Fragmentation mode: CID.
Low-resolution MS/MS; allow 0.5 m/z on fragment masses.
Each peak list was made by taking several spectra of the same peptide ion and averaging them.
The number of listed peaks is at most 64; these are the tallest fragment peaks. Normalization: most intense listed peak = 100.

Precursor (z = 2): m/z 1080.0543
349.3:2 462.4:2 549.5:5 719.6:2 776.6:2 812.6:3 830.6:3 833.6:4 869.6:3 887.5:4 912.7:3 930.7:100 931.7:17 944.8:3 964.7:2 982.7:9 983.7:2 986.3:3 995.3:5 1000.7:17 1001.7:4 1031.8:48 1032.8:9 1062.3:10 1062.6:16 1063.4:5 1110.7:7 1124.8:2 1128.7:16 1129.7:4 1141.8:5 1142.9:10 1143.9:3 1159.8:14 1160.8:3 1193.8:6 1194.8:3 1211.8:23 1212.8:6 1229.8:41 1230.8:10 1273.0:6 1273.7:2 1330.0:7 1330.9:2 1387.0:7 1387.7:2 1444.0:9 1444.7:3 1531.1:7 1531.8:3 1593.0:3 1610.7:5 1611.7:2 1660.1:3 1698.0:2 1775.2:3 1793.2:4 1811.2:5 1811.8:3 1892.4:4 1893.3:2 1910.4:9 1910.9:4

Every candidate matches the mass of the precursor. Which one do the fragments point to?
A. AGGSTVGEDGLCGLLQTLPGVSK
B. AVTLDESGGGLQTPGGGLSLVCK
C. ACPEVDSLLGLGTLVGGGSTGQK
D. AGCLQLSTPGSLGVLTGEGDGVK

Option: B; peptide: AVTLDESGGGLQTPGGGLSLVCK.

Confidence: 99%
Peaks accounted for:
349.3,y3
462.4,y4
549.5,y5
719.6,y7
776.6,y8
833.6,y9
930.7,y10
1031.8,y11
1159.8,y12
1273.0,y13
1330.0,y14
1387.0,y15
1444.0,y16
1531.1,y17
1660.1,y18
1775.2,y19
944.8,y20++
995.3,y21++
830.6,b9
887.5,b10
1000.7,b11
1128.7,b12
1229.8,b13
1698.0,b19
1811.2,b20
1910.4,b21
912.7,y10-H2O
1141.8,y12-H2O
1142.9,y12-NH3
986.3,y21-H2O++
812.6,b9-H2O
869.6,b10-H2O
982.7,b11-H2O
1110.7,b12-H2O
1211.8,b13-H2O
1593.0,b18-H2O
1793.2,b20-H2O
931.7,y10 isotope
1001.7,b11 isotope
1032.8,y11 isotope
1129.7,b12 isotope
1143.9,y12-NH3 isotope
1160.8,y12 isotope
1230.8,b13 isotope
1330.9,y14 isotope